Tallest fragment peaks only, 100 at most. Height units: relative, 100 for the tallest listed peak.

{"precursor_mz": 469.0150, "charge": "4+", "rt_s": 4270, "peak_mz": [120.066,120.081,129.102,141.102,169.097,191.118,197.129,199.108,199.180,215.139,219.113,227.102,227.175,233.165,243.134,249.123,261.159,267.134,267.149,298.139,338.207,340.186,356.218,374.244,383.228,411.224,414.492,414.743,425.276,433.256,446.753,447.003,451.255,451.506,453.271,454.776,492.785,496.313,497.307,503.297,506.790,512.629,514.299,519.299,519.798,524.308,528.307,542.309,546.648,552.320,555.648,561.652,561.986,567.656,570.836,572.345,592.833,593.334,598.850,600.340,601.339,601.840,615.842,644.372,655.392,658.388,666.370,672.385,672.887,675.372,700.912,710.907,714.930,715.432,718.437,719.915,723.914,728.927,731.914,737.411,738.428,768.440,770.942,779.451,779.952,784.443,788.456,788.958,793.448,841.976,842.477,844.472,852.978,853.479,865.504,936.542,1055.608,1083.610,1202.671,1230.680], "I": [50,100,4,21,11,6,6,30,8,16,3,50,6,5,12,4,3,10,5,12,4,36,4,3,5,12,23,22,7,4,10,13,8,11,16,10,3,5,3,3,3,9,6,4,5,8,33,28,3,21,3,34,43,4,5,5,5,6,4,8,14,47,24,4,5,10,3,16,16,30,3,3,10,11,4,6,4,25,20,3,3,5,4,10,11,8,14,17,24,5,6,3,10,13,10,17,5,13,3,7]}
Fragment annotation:
120.066 → y1+ +T
267.134 → y2+ +F
492.785 → y8++
1055.608 → y9+ +A
528.307 → y9++
1202.671 → y10+ +F
601.840 → y10++
675.372 → y11++ +F
731.914 → y12++ +L
788.456 → y13++ +L
852.978 → y14++ +E
601.339 → y15+++ +P
451.255 → y15++++
169.097 → b2+ +AP
298.139 → b3+ +E
411.224 → b4+ +L
524.308 → b5+ +L
768.440 → b13++
512.629 → b13+++
249.123 → y2-H2O+
592.833 → y10-H2O++
666.370 → y11-H2O++
779.451 → y13-H2O++
844.472 → y14-NH3++
723.914 → b12-H2O++
141.102 → a2+
383.228 → a4+
496.313 → a5+
338.207 → internal ELL-H2O
340.186 → internal PEL
356.218 → internal ELL
374.244 → internal LLF
453.271 → internal PELL
600.340 → internal PELLF
120.081 → immonium F
451.506 → y15++++ isotope
593.334 → y10-H2O++ isotope
779.952 → y13-H2O++ isotope
788.958 → y13++ isotope
853.479 → y14++ isotope
Possible peptides:
- APELLFFAKRYKAAFT (almost certain, 99%)
Mods: none
Monoisotopic mass: 1872.0298 Da
Precursor error: +0.6 ppm
Matched intensity: 48%
Cleavages seen: 11 of 15
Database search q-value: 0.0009
Protein match: Albumin (ALB, P02768)
Location: 175-190
Protein's organism: Homo sapiens
Measured neutral mass: 1872.031 Da
Residues the ladder does not order: K9-A13

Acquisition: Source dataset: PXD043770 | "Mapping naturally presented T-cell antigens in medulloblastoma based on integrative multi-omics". The sample is from Homo sapiens. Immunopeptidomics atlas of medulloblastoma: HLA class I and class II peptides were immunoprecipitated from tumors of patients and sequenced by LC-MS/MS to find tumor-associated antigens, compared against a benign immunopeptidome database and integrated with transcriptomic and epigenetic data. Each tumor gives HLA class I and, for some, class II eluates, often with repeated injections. Recorded for this sample: material: brain tumor tissue; clinical group: medulloblastoma; extract: HLA class II immunoprecipitation (Tü39 and L243). Protease digestion: not performed. The instrument was Orbitrap Fusion Lumos, and the fragmentation method was HCD.